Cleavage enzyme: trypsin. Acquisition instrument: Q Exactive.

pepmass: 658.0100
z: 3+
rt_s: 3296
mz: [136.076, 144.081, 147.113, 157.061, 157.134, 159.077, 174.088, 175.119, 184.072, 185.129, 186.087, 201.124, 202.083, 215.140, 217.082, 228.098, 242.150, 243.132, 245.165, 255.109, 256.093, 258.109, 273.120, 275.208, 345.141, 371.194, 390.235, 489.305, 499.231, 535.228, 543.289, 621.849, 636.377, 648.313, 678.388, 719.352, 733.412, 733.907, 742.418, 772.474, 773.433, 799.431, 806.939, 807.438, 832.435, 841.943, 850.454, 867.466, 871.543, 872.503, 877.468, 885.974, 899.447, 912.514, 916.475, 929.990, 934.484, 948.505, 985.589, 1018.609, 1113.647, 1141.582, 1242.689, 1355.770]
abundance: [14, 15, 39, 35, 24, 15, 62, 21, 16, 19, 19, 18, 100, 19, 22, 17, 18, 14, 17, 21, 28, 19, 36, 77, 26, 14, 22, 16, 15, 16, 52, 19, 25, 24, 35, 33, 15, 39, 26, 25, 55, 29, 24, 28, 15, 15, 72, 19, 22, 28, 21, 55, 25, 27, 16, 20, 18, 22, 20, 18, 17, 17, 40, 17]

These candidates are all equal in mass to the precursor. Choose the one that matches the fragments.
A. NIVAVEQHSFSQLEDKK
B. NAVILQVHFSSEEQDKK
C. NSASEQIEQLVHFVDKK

C fits best.

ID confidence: 0.99
Explained peaks:
  147.113 y1
  159.077 int SA
  174.088 a2
  184.072 b2-H2O
  202.083 b2
  215.140 int IE-CO
  217.082 int SE
  242.150 int QI
  243.132 int IE
  255.109 b3-H2O
  256.093 b3-NH3
  258.109 int EQ
  273.120 b3
  275.208 y2
  345.141 int SEQ
  371.194 int EQI
  390.235 y3
  489.305 y4
  499.231 int HFVD
  621.849 y10²⁺
  636.377 y5
  678.388 y11²⁺
  733.412 y12-H2O²⁺
  733.907 y12-NH3²⁺
  742.418 y12²⁺
  773.433 y6
  806.939 y13²⁺
  807.438 y13²⁺+i
  841.943 y14-NH3²⁺
  850.454 y14²⁺
  872.503 y7
  877.468 y15-NH3²⁺
  885.974 y15²⁺
  985.589 y8
  1113.647 y9
  1242.689 y10
  1355.770 y11